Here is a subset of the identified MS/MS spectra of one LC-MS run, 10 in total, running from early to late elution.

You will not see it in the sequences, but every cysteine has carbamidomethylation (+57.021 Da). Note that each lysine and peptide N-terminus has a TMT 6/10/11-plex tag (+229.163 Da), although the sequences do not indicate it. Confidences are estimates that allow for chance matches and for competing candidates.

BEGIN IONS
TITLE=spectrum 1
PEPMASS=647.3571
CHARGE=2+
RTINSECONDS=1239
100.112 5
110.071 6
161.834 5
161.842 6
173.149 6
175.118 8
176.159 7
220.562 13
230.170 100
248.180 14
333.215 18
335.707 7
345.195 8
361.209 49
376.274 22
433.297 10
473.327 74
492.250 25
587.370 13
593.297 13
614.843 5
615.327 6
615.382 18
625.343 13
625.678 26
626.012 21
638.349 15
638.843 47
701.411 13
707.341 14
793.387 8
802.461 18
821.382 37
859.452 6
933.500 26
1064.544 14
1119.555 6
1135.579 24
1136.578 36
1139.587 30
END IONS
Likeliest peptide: MMTNNPK
Match confidence: near certain
Ion assignments:
376.27  y1
473.33  y2
587.37  y3
701.41  y4
802.46  y5
933.50  y6
361.21  b1
492.25  b2
593.30  b3
707.34  b4
821.38  b5
333.22  a1
793.39  a5
638.35  prec-H2O++
638.84  prec-NH3++
230.17  intact tag

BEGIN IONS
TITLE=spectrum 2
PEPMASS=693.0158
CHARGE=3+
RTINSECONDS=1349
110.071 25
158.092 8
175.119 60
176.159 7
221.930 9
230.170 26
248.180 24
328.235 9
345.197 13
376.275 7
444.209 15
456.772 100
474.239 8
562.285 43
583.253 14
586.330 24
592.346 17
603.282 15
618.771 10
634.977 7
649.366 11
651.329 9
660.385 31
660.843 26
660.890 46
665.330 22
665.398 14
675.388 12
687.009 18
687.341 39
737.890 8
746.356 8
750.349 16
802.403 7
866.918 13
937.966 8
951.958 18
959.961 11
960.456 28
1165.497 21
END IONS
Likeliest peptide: DEEFHYDAVRPGSVAR
Match confidence: near certain
Ion assignments:
175.12  y1
586.33  y6
456.77  y9++
802.40  y14++
345.20  b1
474.24  b2
603.28  b3
750.35  b4
444.21  b5++
1165.50  b7
583.25  b7++
618.77  b8++
746.36  b10++
951.96  b15++
158.09  y1-NH3
687.01  prec-H2O+++
687.34  prec-NH3+++
110.07  imm H
230.17  intact tag

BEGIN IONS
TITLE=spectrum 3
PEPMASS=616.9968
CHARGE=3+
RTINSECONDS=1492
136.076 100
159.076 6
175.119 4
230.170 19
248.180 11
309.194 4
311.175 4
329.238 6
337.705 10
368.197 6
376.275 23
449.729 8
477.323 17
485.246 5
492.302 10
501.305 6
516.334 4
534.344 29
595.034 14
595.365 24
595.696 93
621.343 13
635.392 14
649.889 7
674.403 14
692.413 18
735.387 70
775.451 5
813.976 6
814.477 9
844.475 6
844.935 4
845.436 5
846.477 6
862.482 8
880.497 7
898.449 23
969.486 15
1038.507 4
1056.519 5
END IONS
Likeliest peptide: VYENYASTGTGTK
Match confidence: near certain
Ion assignments:
376.28  y1
477.32  y2
534.34  y3
635.39  y4
692.41  y5
880.50  y7
329.24  b1
492.30  b2
621.34  b3
735.39  b4
898.45  b5
969.49  b6
1056.52  b7
516.33  y3-H2O
309.19  y4-H2O++
674.40  y5-H2O
337.71  y5-H2O++
775.45  y6-H2O
862.48  y7-H2O
1038.51  b7-H2O
159.08  AS internal
136.08  imm Y
230.17  intact tag

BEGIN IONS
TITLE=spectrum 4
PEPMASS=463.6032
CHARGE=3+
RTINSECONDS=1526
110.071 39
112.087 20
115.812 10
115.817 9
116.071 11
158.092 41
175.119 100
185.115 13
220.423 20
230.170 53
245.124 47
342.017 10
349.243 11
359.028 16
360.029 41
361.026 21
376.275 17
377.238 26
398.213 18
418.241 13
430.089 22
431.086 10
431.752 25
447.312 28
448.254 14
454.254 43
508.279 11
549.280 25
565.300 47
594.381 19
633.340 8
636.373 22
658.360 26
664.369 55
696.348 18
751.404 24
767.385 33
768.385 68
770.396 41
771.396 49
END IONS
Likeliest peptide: EGLEHFAK
Match confidence: very likely
Ion assignments:
376.28  y1
447.31  y2
594.38  y3
658.36  b4
398.21  b5++
110.07  imm H
230.17  intact tag

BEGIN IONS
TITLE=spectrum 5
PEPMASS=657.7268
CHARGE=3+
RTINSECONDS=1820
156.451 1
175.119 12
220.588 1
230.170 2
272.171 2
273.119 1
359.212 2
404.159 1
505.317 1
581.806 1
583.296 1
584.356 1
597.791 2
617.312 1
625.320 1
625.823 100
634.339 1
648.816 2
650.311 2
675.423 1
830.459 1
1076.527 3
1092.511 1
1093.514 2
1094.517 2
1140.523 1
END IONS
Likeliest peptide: LRQEAVIQEGIEK
Match confidence: very likely
Ion assignments:
505.32  y2
675.42  y4
584.36  b8++
230.17  intact tag

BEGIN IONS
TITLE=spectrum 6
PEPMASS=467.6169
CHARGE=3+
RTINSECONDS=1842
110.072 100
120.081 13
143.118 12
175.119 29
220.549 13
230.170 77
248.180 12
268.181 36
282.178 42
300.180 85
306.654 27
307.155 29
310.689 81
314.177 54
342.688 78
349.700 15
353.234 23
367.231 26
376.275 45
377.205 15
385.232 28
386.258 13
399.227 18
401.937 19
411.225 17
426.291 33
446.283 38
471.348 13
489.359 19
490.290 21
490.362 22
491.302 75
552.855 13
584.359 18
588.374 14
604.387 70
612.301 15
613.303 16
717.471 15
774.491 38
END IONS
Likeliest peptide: M(+15.99)LHGLLKD
Match confidence: near certain
Ion assignments:
491.30  y2
604.39  y3
717.47  y4
774.49  y5
377.21  b1
490.29  b2
314.18  b3++
342.69  b4++
399.23  b5++
426.29  b2-CH4SO
446.28  prec-CH4SO+++
110.07  imm H
230.17  intact tag

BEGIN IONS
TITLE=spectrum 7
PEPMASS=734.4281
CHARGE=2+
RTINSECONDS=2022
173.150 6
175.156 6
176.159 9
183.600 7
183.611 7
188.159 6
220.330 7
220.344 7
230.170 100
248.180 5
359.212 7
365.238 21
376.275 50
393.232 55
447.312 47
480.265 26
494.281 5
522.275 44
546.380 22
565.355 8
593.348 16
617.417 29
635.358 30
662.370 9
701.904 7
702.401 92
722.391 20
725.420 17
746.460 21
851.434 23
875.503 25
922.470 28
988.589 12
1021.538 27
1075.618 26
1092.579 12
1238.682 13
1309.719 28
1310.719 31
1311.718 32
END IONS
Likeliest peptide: YSIEEAVAK
Match confidence: near certain
Ion assignments:
376.28  y1
447.31  y2
546.38  y3
617.42  y4
746.46  y5
875.50  y6
988.59  y7
1075.62  y8
393.23  b1
480.27  b2
593.35  b3
722.39  b4
851.43  b5
922.47  b6
1021.54  b7
1092.58  b8
365.24  a1
565.36  a3
725.42  prec-H2O++
230.17  intact tag

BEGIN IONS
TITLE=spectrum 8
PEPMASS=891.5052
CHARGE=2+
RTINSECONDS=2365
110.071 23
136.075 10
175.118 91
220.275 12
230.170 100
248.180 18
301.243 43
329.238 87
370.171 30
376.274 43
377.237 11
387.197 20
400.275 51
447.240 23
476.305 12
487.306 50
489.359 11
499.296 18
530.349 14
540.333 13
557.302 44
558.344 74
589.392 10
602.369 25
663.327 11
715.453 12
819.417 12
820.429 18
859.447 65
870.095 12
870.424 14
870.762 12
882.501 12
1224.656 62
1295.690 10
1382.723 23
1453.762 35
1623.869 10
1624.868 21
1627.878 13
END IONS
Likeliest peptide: VASAPASLAVEGLPDR
Match confidence: very likely
Ion assignments:
175.12  y1
387.20  y3
557.30  y5
1224.66  y12
1295.69  y13
1382.72  y14
1453.76  y15
329.24  b1
400.28  b2
487.31  b3
558.34  b4
370.17  y3-NH3
540.33  b4-H2O
301.24  a1
530.35  a4
882.50  prec-H2O++
230.17  intact tag

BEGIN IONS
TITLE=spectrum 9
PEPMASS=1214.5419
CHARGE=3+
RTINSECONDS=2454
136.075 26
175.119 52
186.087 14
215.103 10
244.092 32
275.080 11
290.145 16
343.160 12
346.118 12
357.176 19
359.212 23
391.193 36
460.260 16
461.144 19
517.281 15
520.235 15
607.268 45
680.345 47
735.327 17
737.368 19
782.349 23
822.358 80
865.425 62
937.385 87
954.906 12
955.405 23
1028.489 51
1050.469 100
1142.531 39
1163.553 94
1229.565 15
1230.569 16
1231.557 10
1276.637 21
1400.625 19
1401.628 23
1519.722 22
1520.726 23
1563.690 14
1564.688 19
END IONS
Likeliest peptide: ETGYGQYNSGNYCNADVDQIILDSQSETDR
Match confidence: near certain
Ion assignments:
175.12  y1
290.15  y2
391.19  y3
520.24  y4
607.27  y5
735.33  y6
822.36  y7
937.39  y8
1050.47  y9
1163.55  y10
1276.64  y11
1519.72  y13
359.21  b1
460.26  b2
517.28  b3
680.35  b4
737.37  b5
865.43  b6
1028.49  b7
1142.53  b8
1229.57  b9
1400.63  b11
1563.69  b12
186.09  GQ internal
215.10  DV internal
244.09  DQ internal
275.08  CN internal
343.16  VDQ internal
346.12  CNA internal
357.18  DQI internal
461.14  CNAD internal
136.08  imm Y
1230.57  b9 13C
1401.63  b11 13C
1520.73  y13 13C
1564.69  b12 13C

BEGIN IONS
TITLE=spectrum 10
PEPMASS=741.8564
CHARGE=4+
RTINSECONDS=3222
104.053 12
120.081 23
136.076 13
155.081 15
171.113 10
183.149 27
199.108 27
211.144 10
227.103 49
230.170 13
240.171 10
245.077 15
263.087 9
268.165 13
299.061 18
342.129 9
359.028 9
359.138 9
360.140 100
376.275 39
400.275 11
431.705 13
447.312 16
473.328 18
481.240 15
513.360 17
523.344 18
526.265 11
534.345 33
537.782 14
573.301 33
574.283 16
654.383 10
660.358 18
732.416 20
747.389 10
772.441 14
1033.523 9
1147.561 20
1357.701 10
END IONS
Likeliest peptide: AVMESTGQNPIPGIFGPGTYCPTPED
Match confidence: very likely
Ion assignments:
263.09  y2
360.14  y3
400.28  b2
660.36  b4
747.39  b5
1033.52  b8
1147.56  b9
1357.70  b11
245.08  y2-H2O
342.13  y3-H2O
268.17  IPG internal
359.14  CPT internal
104.05  imm M
120.08  imm F
136.08  imm Y
230.17  intact tag

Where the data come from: In terms of species, the sample is from Oceanidesulfovibrio marinus. The sample: run type: fraction series; strain: CS1; material: cells. The enzyme used for digestion was trypsin. Instrument = Q Exactive Plus; fragmentation = HCD.